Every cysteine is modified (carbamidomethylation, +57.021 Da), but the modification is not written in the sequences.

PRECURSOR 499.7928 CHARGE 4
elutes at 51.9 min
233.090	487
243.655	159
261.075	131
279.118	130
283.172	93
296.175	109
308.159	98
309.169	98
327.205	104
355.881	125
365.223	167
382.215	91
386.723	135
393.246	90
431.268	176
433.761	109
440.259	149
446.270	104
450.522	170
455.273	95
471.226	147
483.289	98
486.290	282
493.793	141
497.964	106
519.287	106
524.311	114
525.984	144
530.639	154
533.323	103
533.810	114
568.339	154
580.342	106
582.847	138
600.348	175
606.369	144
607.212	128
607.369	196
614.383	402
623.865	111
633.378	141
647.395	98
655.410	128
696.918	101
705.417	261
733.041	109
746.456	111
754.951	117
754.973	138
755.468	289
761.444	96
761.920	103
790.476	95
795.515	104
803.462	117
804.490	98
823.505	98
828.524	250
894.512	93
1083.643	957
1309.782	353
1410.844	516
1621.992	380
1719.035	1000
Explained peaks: 486.290 is y4; 614.383 is y5 +K; 828.524 is y7 +TL; 493.793 is y9^2 +GT; 1083.643 is y10 +P; 606.369 is y11^2 +K; 705.417 is y13^2 +TP; 754.951 is y14^2 +V; 1621.992 is y15 +L; 1719.035 is y16 +P; 533.323 is y10-H2O^2; 533.810 is y10-NH3^2; 696.918 is y13-NH3^2; 471.226 is b4-NH3
Leading candidate: YNPLVTPKPGTTLKPELK, almost certain, 99%
Modified residues: none
Molecular formula: C93H154N22O26
Theoretical neutral mass: 1995.1405 Da
Matched intensity: 38%
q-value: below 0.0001
Protein match: TonB-linked outer membrane protein, SusC/RagA family (SAMN05444388_10228, A0A1M5IBV6)
Organism: Flavobacterium johnsoniae
Precursor neutral mass: 1995.142 Da
Order not shown by the fragments: Y1-N2, T6-P7, G10-T11, T12-L13, P15-K18

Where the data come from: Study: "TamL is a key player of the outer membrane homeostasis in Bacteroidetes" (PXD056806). Source species: Flavobacterium johnsoniae. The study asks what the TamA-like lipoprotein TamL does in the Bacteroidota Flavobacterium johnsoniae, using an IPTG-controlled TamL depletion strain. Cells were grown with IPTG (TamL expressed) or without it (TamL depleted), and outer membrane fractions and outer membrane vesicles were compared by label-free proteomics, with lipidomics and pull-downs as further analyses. The sample: medium: CYE medium. Digestion: trypsin. Which instrument? timsTOF Pro.